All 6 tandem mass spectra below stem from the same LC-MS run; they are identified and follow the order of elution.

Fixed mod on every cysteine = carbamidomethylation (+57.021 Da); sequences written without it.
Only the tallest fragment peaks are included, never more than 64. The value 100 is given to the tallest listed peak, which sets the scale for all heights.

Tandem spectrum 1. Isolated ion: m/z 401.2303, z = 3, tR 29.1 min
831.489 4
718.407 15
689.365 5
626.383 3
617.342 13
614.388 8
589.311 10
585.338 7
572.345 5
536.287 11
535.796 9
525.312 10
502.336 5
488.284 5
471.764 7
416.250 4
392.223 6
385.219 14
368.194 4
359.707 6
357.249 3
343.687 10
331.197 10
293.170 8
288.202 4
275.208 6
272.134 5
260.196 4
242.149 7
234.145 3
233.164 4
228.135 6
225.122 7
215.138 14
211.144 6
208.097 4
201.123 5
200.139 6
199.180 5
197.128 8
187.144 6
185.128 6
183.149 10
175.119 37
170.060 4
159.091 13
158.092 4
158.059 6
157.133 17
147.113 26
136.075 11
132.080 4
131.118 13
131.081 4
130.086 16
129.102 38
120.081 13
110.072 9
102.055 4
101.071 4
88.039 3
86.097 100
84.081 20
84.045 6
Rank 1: LQELTDNLKK
Chance of being right: 99%
Formula: C52H92N14O18
Mass error: -1.9 ppm
Annotated peaks: 86.097 imm(L/I), 129.102 y1-H2O, 147.113 y1, 84.081 imm(K-NH3), 130.086 y1-NH3, 718.407 y6, 536.287 y9-NH3^2, 535.796 y9-H2O^2, 225.122 b2-NH3, 242.149 b2, 471.764 y8-H2O^2, 359.707 y6^2, 275.208 y2, 84.045 imm(E-H2O), 502.336 y4, 102.055 imm(E), 101.071 imm(Q), 831.489 y7, 416.250 y7^2, 88.039 imm(D)

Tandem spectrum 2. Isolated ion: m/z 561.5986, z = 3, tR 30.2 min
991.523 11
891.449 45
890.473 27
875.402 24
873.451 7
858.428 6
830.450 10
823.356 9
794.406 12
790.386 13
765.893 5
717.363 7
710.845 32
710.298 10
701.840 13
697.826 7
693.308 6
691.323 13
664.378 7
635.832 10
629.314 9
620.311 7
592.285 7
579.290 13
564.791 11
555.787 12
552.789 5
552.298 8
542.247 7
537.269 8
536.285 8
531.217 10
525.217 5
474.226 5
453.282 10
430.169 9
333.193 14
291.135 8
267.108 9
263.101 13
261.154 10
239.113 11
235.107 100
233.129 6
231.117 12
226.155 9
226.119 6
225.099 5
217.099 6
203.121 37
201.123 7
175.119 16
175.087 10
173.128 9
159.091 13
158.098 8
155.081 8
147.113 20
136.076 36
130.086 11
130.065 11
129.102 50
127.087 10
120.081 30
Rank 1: DFYEHTPEKFQNK
Chance of being right: 99%
Formula: C77H107N19O24
Mass error: +0.2 ppm
Source protein: Alpha-1,4 glucan phosphorylase (100117812, A0A7M7H8P1)
Protein positions: 471-483
Annotated peaks: 235.107 a2, 129.102 y1-H2O, 136.076 imm(Y), 710.845 y11^2, 120.081 imm(F), 890.473 y7, 147.113 y1, 263.101 b2, 701.840 y11-H2O^2, 555.787 y9-H2O^2, 991.523 y8, 130.086 y1-NH3, 239.113 HT internal, 564.791 y9^2, 531.217 YEHT internal, 261.154 y2, 430.169 YEH internal, 267.108 EH internal, 629.314 y10^2, 536.285 y4, 620.311 y10-H2O^2, 664.378 y5, 873.451 y7-NH3

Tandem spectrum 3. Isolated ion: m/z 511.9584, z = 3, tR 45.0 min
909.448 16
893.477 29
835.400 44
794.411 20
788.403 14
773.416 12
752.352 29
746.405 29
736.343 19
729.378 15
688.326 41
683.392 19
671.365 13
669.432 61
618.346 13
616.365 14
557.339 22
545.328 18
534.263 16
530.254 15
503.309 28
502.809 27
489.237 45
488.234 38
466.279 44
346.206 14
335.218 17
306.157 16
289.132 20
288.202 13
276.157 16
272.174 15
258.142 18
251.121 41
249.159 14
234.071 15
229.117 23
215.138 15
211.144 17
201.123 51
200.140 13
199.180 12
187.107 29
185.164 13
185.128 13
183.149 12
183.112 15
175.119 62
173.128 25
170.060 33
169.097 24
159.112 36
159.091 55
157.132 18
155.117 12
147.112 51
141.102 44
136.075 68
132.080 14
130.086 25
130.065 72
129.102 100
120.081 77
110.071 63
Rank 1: APPKDDQLPLIAQK
Chance of being right: 90%
Formula: C69H116N18O21
Mass error: -1.9 ppm
Source protein: ATP-dependent 6-phosphofructokinase (100115310, A0A7M7HAR5)
Protein positions: 494-507
Annotated peaks: 129.102 y1-H2O, 669.432 y6, 147.112 y1, 141.102 a2, 752.352 b7, 130.086 y1-NH3, 169.097 b2, 683.392 y12^2, 258.142 y2-NH3, 335.218 y6^2, 346.206 y3

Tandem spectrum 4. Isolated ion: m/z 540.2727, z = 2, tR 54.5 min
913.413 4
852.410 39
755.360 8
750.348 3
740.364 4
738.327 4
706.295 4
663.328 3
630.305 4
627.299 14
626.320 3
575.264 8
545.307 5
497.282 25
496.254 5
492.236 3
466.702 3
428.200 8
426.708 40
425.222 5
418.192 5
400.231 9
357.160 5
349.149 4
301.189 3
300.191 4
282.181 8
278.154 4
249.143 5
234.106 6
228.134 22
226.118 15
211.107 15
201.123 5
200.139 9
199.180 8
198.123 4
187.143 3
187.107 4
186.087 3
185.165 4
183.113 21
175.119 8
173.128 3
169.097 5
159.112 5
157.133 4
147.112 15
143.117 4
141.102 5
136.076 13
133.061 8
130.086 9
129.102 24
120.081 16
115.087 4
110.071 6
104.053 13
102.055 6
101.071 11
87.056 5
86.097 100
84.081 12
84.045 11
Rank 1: LNPQMAFMK
Chance of being right: 99%
Formula: C48H78N12O12S2
Mass error: +0.5 ppm
Source protein: Peroxisomal multifunctional enzyme type 2 (100123018, A0A7M7G8S9)
Protein positions: 688-696
Annotated peaks: 86.097 imm(L/I), 426.708 y7^2, 852.410 y7, 129.102 y1-H2O, 228.134 b2, 120.081 imm(F), 226.118 PQ internal, 211.107 b2-NH3, 147.112 y1, 627.299 y5, 104.053 imm(M), 84.081 imm(K-NH3), 84.045 imm(Q-NH3), 101.071 imm(Q), 130.086 y1-NH3, 200.139 a2, 575.264 PQMAF internal, 755.360 y6, 496.254 y4, 357.160 PQM internal, 418.192 y7-NH3^2, 425.222 y3, 87.056 imm(N), 278.154 y2, 198.123 PQ-CO internal, 738.327 y6-NH3
Probably co-isolated: VSLVYGQMNEPPGAR/3 at m/z 539.94, with 175.119 y1, 187.107 b2, 300.191 b3, 400.231 y4, 497.282 y5, 626.320 y6, 740.364 y7

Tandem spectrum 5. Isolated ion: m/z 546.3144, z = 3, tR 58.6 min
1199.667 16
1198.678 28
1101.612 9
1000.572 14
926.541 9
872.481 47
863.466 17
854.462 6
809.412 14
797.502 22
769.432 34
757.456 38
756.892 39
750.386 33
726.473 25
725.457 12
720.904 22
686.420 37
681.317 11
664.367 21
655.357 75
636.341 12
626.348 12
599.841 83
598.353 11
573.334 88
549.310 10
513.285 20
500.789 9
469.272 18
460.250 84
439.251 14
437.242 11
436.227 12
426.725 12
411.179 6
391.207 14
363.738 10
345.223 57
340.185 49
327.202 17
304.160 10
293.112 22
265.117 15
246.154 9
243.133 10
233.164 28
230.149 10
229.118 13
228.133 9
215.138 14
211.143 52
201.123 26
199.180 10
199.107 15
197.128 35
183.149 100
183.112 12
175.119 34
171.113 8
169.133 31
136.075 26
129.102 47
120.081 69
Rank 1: VPIEPTKDALLDVAR
Chance of being right: 99%
Formula: C73H125N19O23
Mass error: +1.1 ppm
Source protein: T-complex protein 1 subunit zeta (100116924, A0A7M7G7V0)
Protein positions: 139-153
Annotated peaks: 183.149 PI-CO internal, 573.334 y5, 460.250 y4, 599.841 y11^2, 655.357 y12-H2O^2, 345.223 y3, 211.143 PI internal, 340.185 PIE internal, 872.481 y8, 757.456 y7, 686.420 y6, 197.128 b2, 175.119 y1, 769.432 y14^2, 169.133 a2, 1198.678 y11, 201.123 LD-CO internal, 720.904 y13^2, 664.367 y12^2, 327.202 PTK internal, 199.107 PT internal, 1000.572 y9, 439.251 b4, 215.138 IE-CO internal, 229.118 LD internal, 626.348 PTKDAL internal, 230.149 TK internal, 243.133 IE internal, 246.154 y2, 500.789 y9^2, 1101.612 y10, 171.113 VA internal, 854.462 y8-H2O

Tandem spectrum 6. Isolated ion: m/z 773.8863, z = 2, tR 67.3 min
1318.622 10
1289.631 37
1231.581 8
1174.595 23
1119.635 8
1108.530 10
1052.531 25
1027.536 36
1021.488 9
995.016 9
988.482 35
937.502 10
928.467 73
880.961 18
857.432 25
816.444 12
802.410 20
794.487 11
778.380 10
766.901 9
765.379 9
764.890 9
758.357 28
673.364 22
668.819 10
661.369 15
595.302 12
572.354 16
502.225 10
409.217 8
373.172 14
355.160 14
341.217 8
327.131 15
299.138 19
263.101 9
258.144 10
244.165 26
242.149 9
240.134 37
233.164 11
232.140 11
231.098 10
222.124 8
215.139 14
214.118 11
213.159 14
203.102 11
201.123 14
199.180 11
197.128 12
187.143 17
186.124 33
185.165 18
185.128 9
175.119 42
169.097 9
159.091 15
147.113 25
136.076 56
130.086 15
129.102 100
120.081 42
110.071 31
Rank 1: EKDFVAVYWYAR
Chance of being right: 99%
Formula: C75H103N17O19
Mass error: -2.3 ppm
Source protein: Thioredoxin domain-containing protein (100118209, A0A7M7H2L4)
Protein positions: 93-104
Annotated peaks: 928.467 y7, 136.076 imm(Y), 120.081 imm(F), 175.119 y1, 240.134 b2-H2O, 1289.631 y10, 1027.536 y8, 758.357 y5, 857.432 y6, 1174.595 y9, 159.091 imm(W), 373.172 b3, 355.160 b3-H2O, 595.302 y4, 502.225 b4-H2O, 258.144 b2, 764.890 p-H2O^2, 765.379 p-NH3^2, 263.101 DF internal, 409.217 y3

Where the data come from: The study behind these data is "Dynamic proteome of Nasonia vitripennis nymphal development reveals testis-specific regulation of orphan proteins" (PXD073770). The material is from Nasonia vitripennis. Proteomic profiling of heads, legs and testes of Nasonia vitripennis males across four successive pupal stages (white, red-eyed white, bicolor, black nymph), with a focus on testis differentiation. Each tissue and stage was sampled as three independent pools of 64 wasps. Proteolysis was carried out with trypsin. The measurements were made on Q Exactive HF.